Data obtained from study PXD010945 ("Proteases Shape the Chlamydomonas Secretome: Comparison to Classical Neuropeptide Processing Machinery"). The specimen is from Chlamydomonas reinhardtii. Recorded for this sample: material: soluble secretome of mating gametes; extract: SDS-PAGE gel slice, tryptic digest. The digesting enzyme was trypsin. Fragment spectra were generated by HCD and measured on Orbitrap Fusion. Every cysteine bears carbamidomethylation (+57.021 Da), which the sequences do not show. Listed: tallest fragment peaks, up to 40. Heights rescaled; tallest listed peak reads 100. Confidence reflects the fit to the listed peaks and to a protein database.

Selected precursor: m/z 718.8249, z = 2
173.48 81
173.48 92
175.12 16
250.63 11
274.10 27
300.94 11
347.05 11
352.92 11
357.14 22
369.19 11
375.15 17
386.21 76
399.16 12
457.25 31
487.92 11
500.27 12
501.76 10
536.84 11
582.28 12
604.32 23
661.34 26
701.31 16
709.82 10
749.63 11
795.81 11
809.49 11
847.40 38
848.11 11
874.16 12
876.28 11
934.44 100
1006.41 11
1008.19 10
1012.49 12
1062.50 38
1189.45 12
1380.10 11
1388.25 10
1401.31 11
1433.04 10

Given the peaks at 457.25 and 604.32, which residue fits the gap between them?
It works out to 147.07, which fits phenylalanine (F) (residue mass 147.07).

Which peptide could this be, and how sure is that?
SGETQSEGGFAPNR
Certainty: very high

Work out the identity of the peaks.
175.12 y1; 386.21 y3; 457.25 y4; 604.32 y5; 661.34 y6; 847.40 y8; 934.44 y9; 1062.50 y10; 582.28 y11^2; 274.10 b3; 375.15 b4; 369.19 y3-17; 357.14 b4-18; 709.82 precursor-18^2

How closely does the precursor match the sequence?
m/z (calc) = 718.8237; error = +1.7 ppm.

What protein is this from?
Oxygen-evolving enhancer protein 2, chloroplastic (PSBP, P11471), residues 151 to 164.